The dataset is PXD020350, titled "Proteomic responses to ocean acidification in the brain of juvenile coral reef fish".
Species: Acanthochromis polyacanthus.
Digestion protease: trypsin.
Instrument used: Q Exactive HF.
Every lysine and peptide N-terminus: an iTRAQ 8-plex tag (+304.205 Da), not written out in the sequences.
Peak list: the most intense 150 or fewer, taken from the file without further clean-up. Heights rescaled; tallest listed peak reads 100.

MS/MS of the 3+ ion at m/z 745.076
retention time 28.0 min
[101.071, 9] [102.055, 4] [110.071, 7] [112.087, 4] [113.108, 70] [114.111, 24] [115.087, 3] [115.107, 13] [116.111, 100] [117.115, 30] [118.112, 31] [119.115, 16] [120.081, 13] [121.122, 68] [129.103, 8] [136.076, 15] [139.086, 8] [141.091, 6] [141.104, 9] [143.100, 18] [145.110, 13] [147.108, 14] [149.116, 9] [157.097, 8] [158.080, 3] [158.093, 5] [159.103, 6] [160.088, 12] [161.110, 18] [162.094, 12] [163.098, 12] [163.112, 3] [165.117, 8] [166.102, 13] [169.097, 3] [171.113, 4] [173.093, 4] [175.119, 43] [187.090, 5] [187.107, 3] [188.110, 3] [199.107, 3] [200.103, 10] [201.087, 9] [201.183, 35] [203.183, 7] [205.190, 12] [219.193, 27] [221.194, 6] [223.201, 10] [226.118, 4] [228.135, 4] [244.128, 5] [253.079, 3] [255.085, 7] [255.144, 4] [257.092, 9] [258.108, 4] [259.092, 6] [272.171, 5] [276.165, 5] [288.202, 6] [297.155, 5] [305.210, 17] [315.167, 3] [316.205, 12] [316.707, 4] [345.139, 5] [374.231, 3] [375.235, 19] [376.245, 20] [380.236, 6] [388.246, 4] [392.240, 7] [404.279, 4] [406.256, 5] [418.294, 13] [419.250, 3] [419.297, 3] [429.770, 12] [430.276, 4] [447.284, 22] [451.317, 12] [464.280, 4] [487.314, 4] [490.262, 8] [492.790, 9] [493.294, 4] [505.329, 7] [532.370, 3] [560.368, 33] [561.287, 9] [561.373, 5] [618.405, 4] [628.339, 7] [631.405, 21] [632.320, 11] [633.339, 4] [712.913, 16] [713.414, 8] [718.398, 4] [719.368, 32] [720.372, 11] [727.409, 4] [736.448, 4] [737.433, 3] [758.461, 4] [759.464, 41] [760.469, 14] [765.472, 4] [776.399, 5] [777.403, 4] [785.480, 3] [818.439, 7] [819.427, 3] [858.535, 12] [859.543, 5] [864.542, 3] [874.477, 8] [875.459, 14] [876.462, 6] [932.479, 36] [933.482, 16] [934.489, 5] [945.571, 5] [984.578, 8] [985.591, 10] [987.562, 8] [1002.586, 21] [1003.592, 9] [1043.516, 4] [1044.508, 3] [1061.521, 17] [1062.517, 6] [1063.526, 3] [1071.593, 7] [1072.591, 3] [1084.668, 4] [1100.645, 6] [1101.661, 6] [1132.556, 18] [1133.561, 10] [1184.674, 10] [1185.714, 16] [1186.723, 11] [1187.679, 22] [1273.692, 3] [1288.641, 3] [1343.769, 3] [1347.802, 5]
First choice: AAIAQVSGVAEGGVSAADVTR 0.99
Modifications: only the fixed ones | Formula: C87[13C]7H161N28[15N]O33 | Matched intensity: 55% | Cleavages seen: 18 of 20 | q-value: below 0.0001 | Source protein: Ubiquinol-cytochrome c reductase core protein 2a (A0A3Q1FGR6) | Residues: 359-379 | Measured neutral mass: 2232.206 Da
Fragment assignments:
imm. Q 101.071
imm. E 102.055
imm. R-17 112.087
reporter 113.108
reporter 114.111
reporter 115.107
reporter 116.111
reporter 117.115
reporter 118.112
reporter 119.115
reporter 121.122
y1-17 158.093
y1 175.119
int. VSG-18 226.118
int. GVA 228.135
int. VSG 244.128
int. AEG 258.108
y2 276.165
int. QVS-18 297.155
cleaved tag 305.210
int. QVS 315.167
int. SAAD 345.139
y3 375.235
b1 376.245
b2 447.284
y4 490.262
a3 532.370
b3 560.368
b3 13C 561.373
b4 631.405
y7 719.368
y7 13C 720.372
b5 759.464
b5 13C 760.469
y8 818.439
b6 858.535
b6 13C 859.543
y9 875.459
y9 13C 876.462
y10 932.479
y10 13C 933.482
y10 13C2 934.489
b7 945.571
b8-18 984.578
b8 1002.586
b8 13C 1003.592
y11-18 1043.516
y11 1061.521
y11 13C 1062.517
y11 13C2 1063.526
b9 1101.661
y12 1132.556
y12 13C 1133.561
y14 1288.641